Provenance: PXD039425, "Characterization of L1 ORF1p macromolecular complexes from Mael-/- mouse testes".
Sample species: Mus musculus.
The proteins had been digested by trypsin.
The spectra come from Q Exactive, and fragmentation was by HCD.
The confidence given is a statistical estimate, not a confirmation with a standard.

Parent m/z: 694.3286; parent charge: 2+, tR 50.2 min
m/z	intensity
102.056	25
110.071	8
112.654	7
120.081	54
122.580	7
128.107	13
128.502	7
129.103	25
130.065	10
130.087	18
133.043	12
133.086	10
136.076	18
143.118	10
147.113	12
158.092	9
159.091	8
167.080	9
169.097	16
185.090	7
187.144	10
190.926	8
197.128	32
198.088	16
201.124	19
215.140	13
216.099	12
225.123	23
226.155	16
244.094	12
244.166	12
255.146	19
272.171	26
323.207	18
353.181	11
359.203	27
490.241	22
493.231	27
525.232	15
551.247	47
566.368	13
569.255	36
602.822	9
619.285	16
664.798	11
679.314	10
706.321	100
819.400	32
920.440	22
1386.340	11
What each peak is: E immonium at 102.056 | y1-NH3 at 158.092 | int SP-H2O at 167.080 | int SP at 185.090 | int TI-CO at 187.144 | a2 at 197.128 | int NT-H2O at 198.088 | int IS at 201.124 | int TI at 215.140 | int NT at 216.099 | b2 at 225.123 | int EN at 244.094 | y2-NH3 at 255.146 | y2 at 272.171 | y3 at 359.203 | y4 at 490.241 | b5-H2O at 551.247 | b5 at 569.255 | y5 at 619.285 | y6 at 706.321 | y7 at 819.400 | y8 at 920.440
Candidate sequences:
1. (pyro)-QLENTISEMSPR, 0.99
PTMs: cyclisation to pyroglutamate on the N-terminus; Intensity explained: 57%; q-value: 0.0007; Order not fixed by the main ion series: Q1-L2, E3-N4, P11-R12